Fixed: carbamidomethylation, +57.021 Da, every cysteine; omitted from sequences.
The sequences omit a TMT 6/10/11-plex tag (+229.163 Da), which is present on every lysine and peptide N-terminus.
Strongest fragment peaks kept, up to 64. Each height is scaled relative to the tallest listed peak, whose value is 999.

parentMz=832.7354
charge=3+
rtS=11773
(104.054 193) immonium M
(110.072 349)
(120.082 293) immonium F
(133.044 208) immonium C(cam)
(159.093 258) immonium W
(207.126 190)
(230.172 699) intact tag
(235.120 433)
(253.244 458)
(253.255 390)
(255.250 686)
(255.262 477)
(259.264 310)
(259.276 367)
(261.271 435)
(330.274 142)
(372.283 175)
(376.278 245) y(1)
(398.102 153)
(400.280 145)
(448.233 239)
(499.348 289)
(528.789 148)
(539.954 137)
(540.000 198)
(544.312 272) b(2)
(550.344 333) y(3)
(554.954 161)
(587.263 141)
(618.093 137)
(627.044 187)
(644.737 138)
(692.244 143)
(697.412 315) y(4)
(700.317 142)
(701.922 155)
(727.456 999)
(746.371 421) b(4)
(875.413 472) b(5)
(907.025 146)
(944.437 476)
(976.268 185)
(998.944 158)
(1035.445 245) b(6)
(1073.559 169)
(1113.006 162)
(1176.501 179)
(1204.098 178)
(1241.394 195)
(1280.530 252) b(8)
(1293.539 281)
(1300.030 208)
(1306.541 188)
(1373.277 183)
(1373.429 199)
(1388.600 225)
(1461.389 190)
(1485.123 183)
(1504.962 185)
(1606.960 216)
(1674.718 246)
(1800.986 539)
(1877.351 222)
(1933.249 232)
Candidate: WQSDECMNAIMGFFSSK
Match probability: 0.99
Elemental formula: C104[13C]8H168N24[15N]2O32S3; Cleavages seen: 8 of 16; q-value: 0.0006; Protein: Uncharacterized protein (MGAL_10B040977, A0A8B6FPG3); Residues: 91-107; Measured neutral mass: 2495.184 Da; Order not fixed by the main ion series: W1-Q2, S3-D4, M7-N8, A9-F13

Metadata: This sample is of Mytilus galloprovincialis origin. Protease: trypsin. Instrument used: LTQ Orbitrap Elite.